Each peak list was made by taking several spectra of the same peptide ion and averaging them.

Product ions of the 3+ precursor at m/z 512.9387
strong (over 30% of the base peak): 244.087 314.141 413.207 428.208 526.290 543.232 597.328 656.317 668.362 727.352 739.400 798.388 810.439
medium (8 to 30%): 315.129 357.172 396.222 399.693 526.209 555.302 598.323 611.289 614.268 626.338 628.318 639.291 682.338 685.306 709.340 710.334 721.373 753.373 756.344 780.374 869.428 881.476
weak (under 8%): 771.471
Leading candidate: DQLADIAAAAALVSAH
Est. probability: 99%
Close rivals: none
Theoretical neutral mass: 1535.7944 Da
Explained intensity: 84%
Bond coverage: 12 of 15
Residues the ladder does not order: D1-Q2, S14-H16
Peak annotations:
  244.087 b2
  314.141 y3
  357.172 b3
  413.207 y4
  428.208 b4
  526.209 b5-NH3
  526.290 y5
  543.232 b5
  597.328 y6
  598.323 y6 iso1
  628.318 a6
  639.291 b6-NH3
  656.317 b6
  668.362 y7
  709.340 b7-H2O
  710.334 b7-NH3
  727.352 b7
  739.400 y8
  780.374 b8-H2O
  798.388 b8
  810.439 y9
  869.428 b9
  881.476 y10

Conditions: The analysed material came from Zea mays. The fragmentation method was CID.